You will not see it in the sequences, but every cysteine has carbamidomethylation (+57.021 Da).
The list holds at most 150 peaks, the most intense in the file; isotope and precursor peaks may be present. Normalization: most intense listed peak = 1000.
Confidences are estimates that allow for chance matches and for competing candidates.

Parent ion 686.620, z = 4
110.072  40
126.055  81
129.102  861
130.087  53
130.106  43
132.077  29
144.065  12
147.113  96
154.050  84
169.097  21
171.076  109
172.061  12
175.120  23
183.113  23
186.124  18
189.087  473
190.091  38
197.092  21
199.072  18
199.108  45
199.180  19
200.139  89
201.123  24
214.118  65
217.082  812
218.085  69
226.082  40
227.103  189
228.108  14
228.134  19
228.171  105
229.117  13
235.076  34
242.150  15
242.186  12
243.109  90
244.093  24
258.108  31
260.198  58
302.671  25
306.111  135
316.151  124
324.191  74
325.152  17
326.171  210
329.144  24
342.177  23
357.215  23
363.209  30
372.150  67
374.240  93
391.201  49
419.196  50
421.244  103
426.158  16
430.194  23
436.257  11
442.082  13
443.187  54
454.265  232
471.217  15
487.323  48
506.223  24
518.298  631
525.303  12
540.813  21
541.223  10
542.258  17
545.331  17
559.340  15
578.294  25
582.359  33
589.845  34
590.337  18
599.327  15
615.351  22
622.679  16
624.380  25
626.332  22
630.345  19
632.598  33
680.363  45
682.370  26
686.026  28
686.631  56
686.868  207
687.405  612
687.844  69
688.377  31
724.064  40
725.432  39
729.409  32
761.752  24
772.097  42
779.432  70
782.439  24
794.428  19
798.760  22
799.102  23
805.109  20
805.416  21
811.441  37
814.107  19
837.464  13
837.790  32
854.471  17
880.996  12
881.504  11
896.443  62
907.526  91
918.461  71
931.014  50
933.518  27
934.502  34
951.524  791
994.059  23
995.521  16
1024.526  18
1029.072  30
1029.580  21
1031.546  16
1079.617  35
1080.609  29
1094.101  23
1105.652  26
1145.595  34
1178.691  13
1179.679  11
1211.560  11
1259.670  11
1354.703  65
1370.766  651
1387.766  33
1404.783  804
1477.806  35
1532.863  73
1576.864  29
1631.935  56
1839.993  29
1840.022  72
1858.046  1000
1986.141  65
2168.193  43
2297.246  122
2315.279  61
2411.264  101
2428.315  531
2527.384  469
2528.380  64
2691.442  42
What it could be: {"KDLPIDLIQDDQINNFLFLMPIK": "90%"}
Modifications: none
Molecular formula: C127H203N29O36S
Backbone bonds with an ion: 8 of 22
From protein: Peptidase A1 domain-containing protein (BRADI_1g75692v3, A0A2K2DVC9)
Residues: 51-73
Organism: Brachypodium distachyon
Peak assignments: y1-H2O 129.102, b4 454.265, b2-NH3 227.103, y1 147.113, y15++ 918.461, y2 260.198, y1-NH3 130.087, y1-H2O iso1 130.106, b14++ 811.441, y12 1477.806, y19++ 1145.595, b6 682.370, b3 357.215, y17++ 1031.546, b2-NH3 iso1 228.108, y2-H2O 242.186, b4-H2O 436.257

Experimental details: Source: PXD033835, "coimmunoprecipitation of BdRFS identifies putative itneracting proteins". Organism of origin: Brachypodium distachyon. Co-IP eluates run briefly on 12.5% SDS-PAGE, excised as single band, reduced, alkylated, in-gel trypsin digested; nanoLC on C18 PepMap 25 cm, 30 min gradient; Q Exactive HF-X top-15 DDA with HCD. Recorded for this sample: material: leaf; health: healthy; extract: co-immunoprecipitation eluate, in-gel trypsin digest. For digestion, trypsin was used. Note that fragments of known charge are reported as if singly charged.